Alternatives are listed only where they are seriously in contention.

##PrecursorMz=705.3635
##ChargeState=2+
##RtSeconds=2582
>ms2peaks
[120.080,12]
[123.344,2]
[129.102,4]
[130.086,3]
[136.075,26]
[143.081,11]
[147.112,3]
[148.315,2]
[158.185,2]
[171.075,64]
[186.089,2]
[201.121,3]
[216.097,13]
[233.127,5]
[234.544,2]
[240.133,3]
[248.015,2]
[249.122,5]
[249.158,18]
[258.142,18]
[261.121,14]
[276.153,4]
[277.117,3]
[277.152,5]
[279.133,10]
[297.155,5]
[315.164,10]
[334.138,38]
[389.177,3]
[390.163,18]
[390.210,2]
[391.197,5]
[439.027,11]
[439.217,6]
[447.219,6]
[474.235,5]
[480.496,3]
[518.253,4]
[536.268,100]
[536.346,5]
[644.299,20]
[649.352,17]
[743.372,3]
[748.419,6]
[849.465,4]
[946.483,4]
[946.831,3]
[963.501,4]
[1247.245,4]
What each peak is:
147.112 → y1
276.153 → y2
439.217 → y3
536.268 → y4
649.352 → y5
748.419 → y6
849.465 → y7
963.501 → y8
171.075 → b1
334.138 → b2
447.219 → b3
129.102 → y1-H2O
130.086 → y1-NH3
258.142 → y2-H2O
518.253 → y4-H2O
946.483 → y8-NH3
644.299 → b5-H2O
743.372 → b6-H2O
143.081 → a1
201.121 → internal TV
216.097 → internal NT
233.127 → internal PY-CO
249.158 → internal YL-CO
261.121 → internal PY
277.152 → internal YL
297.155 → internal NTV-H2O
315.164 → internal NTV
390.163 → internal PYE
391.197 → internal YLN
136.075 → Y immonium
Possible identities:
1. [Acetyl]-QYLNTVIPYEK (confidence 99%)
Chemical formula: C66H100N14O20
Theoretical neutral mass: 1408.7238 Da
Mass error: -8.1 ppm
Intensity explained: 84%
Cleavages seen: 10 of 10
Source protein: Fasciculation and elongation protein zeta-1 (FEZ1, Q99689)
Taxon: Homo sapiens
Precursor neutral mass: 1408.712 Da

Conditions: organism=Homo sapiens. Digestion enzyme: trypsin. Ions fragmented via HCD.